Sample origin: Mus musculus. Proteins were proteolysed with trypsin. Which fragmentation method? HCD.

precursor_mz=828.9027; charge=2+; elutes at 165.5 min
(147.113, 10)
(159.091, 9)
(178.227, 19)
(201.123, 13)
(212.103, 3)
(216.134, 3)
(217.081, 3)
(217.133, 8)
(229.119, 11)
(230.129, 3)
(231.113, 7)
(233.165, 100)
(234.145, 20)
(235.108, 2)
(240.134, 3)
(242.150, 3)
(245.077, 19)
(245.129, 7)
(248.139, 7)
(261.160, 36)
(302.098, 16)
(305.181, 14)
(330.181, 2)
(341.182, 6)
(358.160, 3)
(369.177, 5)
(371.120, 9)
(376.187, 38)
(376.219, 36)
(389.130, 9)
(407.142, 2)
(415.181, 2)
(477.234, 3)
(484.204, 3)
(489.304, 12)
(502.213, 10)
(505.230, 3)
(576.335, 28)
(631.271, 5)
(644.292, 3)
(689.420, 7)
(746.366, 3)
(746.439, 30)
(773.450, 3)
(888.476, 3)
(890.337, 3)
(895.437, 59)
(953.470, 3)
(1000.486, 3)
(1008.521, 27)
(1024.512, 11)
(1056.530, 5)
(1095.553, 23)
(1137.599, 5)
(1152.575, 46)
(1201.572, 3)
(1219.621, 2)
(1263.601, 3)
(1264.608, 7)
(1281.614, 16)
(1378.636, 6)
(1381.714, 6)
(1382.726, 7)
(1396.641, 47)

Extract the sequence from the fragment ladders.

Precursor record: m/z 828.9027 | charge 2+ | neutral mass 1655.791 Da.

y series, C-terminal end first, starting from the mass of water plus a proton (19.018):
y1 147.113: +128.095 = K
y2 234.145: +87.032 = S
y3 305.181: +71.036 = A
y4 376.219: +71.038 = A
y5 489.304: +113.085 = L/I
y6 576.335: +87.031 = S
y7 689.420: +113.085 = L/I
y8 746.439: +57.019 = G
y9 895.437: +148.998 = C(+45.99)
y10 1008.521: +113.084 = L/I
y11 1095.553: +87.032 = S
y12 1152.575: +57.022 = G
y13 1281.614: +129.039 = E
y14 1396.641: +115.027 = D
What remains between the final y ion and the whole peptide (MH+)? 260.16 = possibly F + L/I

Stepping through the b ions from the N-terminus, beginning from a proton (1.007):
b2 261.160: +260.153 = possibly F + L/I
b3 376.187: +115.027 = D
b4 505.230: +129.043 = E

Together the steps give [gap 260.153]DEGSLC[+45.9877]GLSLAASK, with each open stretch written as its mass. Each L may be isoleucine.

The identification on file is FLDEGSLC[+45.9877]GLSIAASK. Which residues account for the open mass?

Gap 260.153 -> FL (260.152)
Its calculated mass is 1655.790 Da, and the precursor gives 1655.791.

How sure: confident
Interpreted peaks:
233.165: a2
895.437: y9
1396.641: y14
1152.575: y12
376.187: b3
261.160: b2
376.219: y4
746.439: y8
576.335: y6
1008.521: y10
1095.553: y11
234.145: y2
245.077: int DE
302.098: int DEG
1281.614: y13
305.181: y3
201.123: int SL
489.304: y5
229.119: int LD
147.113: y1
389.130: int DEGS
689.420: y7
1378.636: y14-H2O
631.271: b6-H2O
217.081: int DE-CO
505.230: b4
746.366: y15-H2O^2
477.234: a4
358.160: int LDE
1263.601: y13-H2O
216.134: y2-H2O
407.142: int GSLC[+45.9877]
415.181: int LDEG